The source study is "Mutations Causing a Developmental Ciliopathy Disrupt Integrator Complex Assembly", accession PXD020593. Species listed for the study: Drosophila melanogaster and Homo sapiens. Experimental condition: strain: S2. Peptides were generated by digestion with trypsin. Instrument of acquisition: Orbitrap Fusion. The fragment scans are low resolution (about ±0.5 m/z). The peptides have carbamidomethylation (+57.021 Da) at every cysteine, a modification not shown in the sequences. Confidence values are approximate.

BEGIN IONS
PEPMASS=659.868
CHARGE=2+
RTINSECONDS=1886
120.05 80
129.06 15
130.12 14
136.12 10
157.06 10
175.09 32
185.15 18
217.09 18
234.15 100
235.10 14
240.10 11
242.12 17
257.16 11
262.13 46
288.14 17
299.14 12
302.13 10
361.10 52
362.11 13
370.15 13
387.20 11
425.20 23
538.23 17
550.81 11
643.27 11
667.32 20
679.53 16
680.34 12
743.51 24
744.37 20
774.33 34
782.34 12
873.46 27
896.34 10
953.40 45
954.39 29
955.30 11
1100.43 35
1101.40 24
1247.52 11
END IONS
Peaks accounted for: 120.05 [imm. F] | 774.33 [y6] | 175.09 [y1] | 873.46 [y7] | 185.15 [b2] | 299.14 [b3] | 643.27 [y5] | 157.06 [a2 or y1-H2O]
Likeliest peptide: LANFVMNLLQR - 0.99
Monoisotopic mass: 1317.7227 Da
Bonds covered: 6 of 10
Organism: Drosophila melanogaster
Precursor neutral mass: 1317.721 Da
Residues the ladder does not order: L1-A2, N7-Q10